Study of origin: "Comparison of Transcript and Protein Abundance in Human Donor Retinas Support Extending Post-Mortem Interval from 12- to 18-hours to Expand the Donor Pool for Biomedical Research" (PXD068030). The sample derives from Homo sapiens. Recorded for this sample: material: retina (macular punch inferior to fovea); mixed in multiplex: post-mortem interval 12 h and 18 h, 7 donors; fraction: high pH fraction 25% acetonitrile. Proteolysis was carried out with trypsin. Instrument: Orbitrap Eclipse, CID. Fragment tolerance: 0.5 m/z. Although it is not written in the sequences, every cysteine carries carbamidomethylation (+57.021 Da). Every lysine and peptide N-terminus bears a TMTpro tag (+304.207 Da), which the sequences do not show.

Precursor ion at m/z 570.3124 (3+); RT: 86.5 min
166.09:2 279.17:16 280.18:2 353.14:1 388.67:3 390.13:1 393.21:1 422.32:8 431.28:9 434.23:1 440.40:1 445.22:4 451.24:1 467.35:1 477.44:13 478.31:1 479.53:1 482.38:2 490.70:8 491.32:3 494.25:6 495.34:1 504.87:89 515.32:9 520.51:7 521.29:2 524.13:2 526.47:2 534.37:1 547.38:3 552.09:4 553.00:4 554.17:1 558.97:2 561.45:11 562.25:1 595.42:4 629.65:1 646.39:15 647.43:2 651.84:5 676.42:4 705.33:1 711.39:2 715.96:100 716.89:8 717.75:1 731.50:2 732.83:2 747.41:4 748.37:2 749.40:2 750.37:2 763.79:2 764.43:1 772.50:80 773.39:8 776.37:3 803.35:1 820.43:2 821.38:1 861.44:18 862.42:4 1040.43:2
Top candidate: EAEAAIYHLQLF (0.99)
Chemical formula: C74[13C]7H122N16[15N]2O22
Calculated monoisotopic mass: 1707.9157 Da
Precursor error: -0.2 ppm
Explained intensity: 49%
Cleavages seen: 6 of 11
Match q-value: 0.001
Taxon: Homo sapiens
Measured neutral mass: 1707.915 Da
Specificity: one end was not made by the enzyme
Labelled peaks: {"166.09": "y1", "279.17": "y2", "445.22": "b6++", "477.44": "a2", "595.42": "b8++", "651.84": "b9++", "715.96": "b10++", "772.50": "b11++", "776.37": "b5", "820.43": "y6", "821.38": "y6 isotope", "861.44": "a6"}